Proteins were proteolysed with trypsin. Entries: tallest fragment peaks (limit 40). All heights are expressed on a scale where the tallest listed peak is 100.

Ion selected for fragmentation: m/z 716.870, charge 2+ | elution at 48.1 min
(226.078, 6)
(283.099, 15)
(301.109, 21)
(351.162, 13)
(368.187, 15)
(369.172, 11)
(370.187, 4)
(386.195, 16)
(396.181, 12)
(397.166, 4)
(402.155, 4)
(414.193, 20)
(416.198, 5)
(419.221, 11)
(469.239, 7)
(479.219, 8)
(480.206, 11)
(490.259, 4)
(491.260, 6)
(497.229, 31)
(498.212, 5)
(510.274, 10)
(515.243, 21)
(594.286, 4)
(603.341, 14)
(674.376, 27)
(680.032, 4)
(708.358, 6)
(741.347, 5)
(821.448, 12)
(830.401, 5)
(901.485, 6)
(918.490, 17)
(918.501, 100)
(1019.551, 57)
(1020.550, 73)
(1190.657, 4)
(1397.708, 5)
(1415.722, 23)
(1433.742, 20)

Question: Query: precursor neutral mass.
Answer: In daltons, 1431.725, from (m/z − 1.00728) × 2.

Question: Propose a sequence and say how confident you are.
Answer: ENGITPFALANASK
Match probability: 0.99
Other candidates: none close

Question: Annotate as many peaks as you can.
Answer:
y4+: 419.221
y5+: 490.259
y6+: 603.341
y7+: 674.376
y8+: 821.448
y9+: 918.501
y10+: 1019.551
y10++: 510.274
b3+: 301.109
b4+: 414.193
b5+: 515.243
b8+: 830.401
y9-NH3+: 901.485
b2-H2O+: 226.078
b3-H2O+: 283.099
b4-H2O+: 396.181
b4-NH3+: 397.166
b5-H2O+: 497.229
b5-NH3+: 498.212
b6-H2O+: 594.286
b7-H2O+: 741.347
parent-NH3++: 708.358
y10+ M+1: 1020.550

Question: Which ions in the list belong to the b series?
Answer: b3, b4, b5 and b8.

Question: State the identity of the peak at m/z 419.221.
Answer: The peak at m/z 419.221 comes from y4+, that is, the last 4 residues (NASK), charge 1+.

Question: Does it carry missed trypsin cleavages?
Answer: No, none.

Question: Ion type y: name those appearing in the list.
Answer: y4, y5, y6, y7, y8, y9 and y10.